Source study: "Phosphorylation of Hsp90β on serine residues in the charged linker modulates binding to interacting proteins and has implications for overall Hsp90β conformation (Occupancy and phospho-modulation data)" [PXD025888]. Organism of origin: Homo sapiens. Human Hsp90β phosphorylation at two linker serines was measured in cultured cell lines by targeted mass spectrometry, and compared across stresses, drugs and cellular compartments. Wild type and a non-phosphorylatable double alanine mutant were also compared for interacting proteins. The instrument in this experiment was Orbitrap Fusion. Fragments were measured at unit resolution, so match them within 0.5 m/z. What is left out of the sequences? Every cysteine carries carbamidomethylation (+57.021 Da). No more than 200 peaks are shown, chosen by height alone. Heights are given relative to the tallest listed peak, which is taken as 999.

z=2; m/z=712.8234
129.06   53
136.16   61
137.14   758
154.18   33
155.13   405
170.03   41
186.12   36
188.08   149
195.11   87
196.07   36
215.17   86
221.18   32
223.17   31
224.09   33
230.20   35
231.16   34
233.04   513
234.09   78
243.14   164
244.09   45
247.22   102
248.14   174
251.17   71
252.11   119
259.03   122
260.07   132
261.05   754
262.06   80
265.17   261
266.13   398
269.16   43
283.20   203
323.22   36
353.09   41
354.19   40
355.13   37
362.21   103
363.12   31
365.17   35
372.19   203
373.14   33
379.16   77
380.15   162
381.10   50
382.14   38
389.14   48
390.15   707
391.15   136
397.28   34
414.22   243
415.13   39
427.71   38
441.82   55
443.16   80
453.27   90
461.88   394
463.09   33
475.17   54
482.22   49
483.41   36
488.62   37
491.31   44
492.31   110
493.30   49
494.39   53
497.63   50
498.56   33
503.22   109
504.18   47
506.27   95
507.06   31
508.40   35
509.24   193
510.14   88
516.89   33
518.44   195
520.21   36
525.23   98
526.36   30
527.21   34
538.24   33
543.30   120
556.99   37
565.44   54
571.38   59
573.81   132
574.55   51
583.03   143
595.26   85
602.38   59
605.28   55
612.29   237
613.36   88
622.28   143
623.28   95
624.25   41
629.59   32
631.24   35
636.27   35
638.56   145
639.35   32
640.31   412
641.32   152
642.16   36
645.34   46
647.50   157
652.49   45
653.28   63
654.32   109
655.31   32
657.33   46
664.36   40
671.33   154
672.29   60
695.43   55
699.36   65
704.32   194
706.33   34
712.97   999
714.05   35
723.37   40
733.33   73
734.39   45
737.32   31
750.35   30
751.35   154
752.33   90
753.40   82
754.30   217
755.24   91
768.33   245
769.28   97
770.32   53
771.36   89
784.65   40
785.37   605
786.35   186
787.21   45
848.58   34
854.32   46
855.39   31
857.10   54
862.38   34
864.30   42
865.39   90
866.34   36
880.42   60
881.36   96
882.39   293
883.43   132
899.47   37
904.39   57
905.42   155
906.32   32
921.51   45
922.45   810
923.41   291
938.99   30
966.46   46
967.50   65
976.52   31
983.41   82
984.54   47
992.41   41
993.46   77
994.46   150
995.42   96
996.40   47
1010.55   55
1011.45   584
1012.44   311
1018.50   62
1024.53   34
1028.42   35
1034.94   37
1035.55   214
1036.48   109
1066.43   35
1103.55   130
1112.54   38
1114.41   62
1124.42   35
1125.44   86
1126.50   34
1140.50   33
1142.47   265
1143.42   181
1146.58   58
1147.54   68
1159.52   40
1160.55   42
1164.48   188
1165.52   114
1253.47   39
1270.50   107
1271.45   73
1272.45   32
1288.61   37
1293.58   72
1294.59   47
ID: MEELHNQEMQK[+8.0142]
Estimated probability: 0.99
Chemical formula: C51[13C]6H93N15[15N]2O21S2; Calculated monoisotopic mass: 1423.6315 Da; Cleavages seen: 10 of 10; Protein: Splicing factor, proline- and glutamine-rich (SFPQ, P23246); Protein positions: 549-559; Taxon: Homo sapiens
Peak labels: 155.13 = y1; 283.20 = y2; 414.22 = y3; 543.30 = y4; 671.33 = y5; 785.37 = y6; 922.45 = y7; 461.88 = y7^2+; 1035.55 = y8; 518.44 = y8^2+; 1164.48 = y9; 583.03 = y9^2+; 1293.58 = y10; 647.50 = y10^2+; 261.05 = b2; 390.15 = b3; 503.22 = b4; 640.31 = b5; 754.30 = b6; 882.39 = b7; 1011.45 = b8; 1142.47 = b9; 1270.50 = b10; 137.14 = y1-H2O; 265.17 = y2-H2O; 266.13 = y2-NH3; 525.23 = y4-H2O; 654.32 = y5-NH3; 768.33 = y6-NH3; 904.39 = y7-H2O; 905.42 = y7-NH3; 1018.50 = y8-NH3; 1146.58 = y9-H2O; 1147.54 = y9-NH3; 243.14 = b2-H2O; 372.19 = b3-H2O; 622.28 = b5-H2O; 737.32 = b6-NH3; 865.39 = b7-NH3; 993.46 = b8-H2O; 994.46 = b8-NH3; 1124.42 = b9-H2O; 1125.44 = b9-NH3; 1253.47 = b10-NH3; 233.04 = a2; 362.21 = a3; 373.14 = b3-H2O 13C; 391.15 = b3 13C; 415.13 = y3 13C; 504.18 = b4 13C; 526.36 = y4-H2O 13C; 641.32 = b5 13C; 655.31 = y5-NH3 13C; 672.29 = y5 13C; 755.24 = b6 13C; 769.28 = y6-NH3 13C; 786.35 = y6 13C; 866.34 = b7-NH3 13C; 883.43 = b7 13C; 906.32 = y7-NH3 13C; 923.41 = y7 13C; 995.42 = b8-NH3 13C; 1012.44 = b8 13C; 1036.48 = y8 13C; 1126.50 = b9-NH3 13C; 1143.42 = b9 13C; 1165.52 = y9 13C; 1271.45 = b10 13C; 1294.59 = y10 13C